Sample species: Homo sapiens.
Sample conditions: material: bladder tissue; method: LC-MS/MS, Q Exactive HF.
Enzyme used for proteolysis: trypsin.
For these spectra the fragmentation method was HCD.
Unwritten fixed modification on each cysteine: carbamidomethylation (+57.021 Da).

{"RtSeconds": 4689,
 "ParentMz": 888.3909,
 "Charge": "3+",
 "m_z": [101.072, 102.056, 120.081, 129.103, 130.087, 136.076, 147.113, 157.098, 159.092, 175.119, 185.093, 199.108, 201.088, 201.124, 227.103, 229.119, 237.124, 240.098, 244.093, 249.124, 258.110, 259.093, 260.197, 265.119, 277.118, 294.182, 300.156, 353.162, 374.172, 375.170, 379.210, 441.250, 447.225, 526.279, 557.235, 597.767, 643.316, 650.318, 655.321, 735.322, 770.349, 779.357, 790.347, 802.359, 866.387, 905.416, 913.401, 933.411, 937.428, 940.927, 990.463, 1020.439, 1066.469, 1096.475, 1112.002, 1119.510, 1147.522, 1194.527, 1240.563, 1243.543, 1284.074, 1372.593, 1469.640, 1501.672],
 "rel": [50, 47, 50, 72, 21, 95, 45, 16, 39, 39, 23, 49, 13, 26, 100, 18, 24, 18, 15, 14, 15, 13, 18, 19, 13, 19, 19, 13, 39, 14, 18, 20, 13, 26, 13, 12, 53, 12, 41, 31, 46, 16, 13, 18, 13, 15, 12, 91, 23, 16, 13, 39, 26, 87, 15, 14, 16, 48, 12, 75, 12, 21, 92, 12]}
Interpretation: YTQKEESAEQPEFYYDEFGFR
Match confidence: 99%
PTMs: none; Molecular formula: C122H163N27O41; Precursor mass error: +0.3 ppm; Share of listed intensity explained: 67%; Cleavages seen: 16 of 20; Organism: Homo sapiens; Observed mass: 2662.151 Da; Order taken from the database: Y1-T2, Q3-E5, G19-F20
Assigned peaks: y1 +R (175.119), y3 +GF (379.210), y4 +F (526.279), y5 +E (655.321), y6 +D (770.349), y7 +Y (933.411), y8 +Y (1096.475), y9 +F (1243.543), y10 +E (1372.593), y11 +P (1469.640), y11++ (735.322), b2 +YT (265.119), b5 +QKE (650.318), b6 +E (779.357), b7 +S (866.387), b8 +A (937.428), b9 +E (1066.469), b10 +Q (1194.527), b10++ (597.767), y12-H2O++ (790.347), b3-H2O (375.170), a2 (237.124), int(PE-CO) (199.108), int(AE) (201.088), int(PE) (227.103), int(EQ-H2O) (240.098), int(EF-CO) (249.124), int(EQ) (258.110), int(EE) (259.093), int(EF) (277.118), int(PEF) (374.172), Q immonium (101.072), E immonium (102.056), F immonium (120.081), Y immonium (136.076)